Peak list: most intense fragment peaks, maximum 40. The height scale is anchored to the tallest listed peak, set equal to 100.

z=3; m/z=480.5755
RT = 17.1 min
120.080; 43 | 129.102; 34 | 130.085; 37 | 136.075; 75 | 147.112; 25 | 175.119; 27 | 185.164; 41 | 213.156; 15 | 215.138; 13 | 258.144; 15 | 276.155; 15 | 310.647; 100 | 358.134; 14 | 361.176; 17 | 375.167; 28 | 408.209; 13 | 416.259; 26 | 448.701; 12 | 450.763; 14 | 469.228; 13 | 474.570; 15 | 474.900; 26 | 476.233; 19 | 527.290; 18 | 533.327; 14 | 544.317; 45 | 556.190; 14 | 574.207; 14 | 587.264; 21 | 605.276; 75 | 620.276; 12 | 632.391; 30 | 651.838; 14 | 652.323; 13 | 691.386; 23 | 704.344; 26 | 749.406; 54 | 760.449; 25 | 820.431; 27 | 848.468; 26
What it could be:
- HRNPDEFQQLR (0.99)
Elemental formula: C61H94N22O19; Theoretical neutral mass: 1438.7066 Da; Intensity explained: 38%; Bonds covered: 6 of 10; Protein match: RNA interference defective protein 10 (rde-10, Q9N3S2); Protein positions: 124-134; Protein's organism: Caenorhabditis elegans; Precursor neutral mass: 1438.705 Da; Stretches of unproven order: H1-N3, P4-D5, Q9-L10
Peaks accounted for: b5++ 310.65, y4 544.32, imm(F) 120.08, b6++ 375.17, y6 820.43, y1 175.12, y3 416.26, p-NH3+++ 474.90, y5 691.39, y4-NH3 527.29, p-H2O+++ 474.57, b2-H2O 276.16, b3 408.21, b7++ 448.70

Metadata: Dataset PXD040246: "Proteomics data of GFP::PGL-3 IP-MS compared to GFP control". This one is from Caenorhabditis elegans. Sample details: material: embryos; treatment: heat stress (26 °C); extract: GFP-Trap immunoprecipitation. The digest was prepared with trypsin. These are HCD spectra acquired on Orbitrap Exploris 480.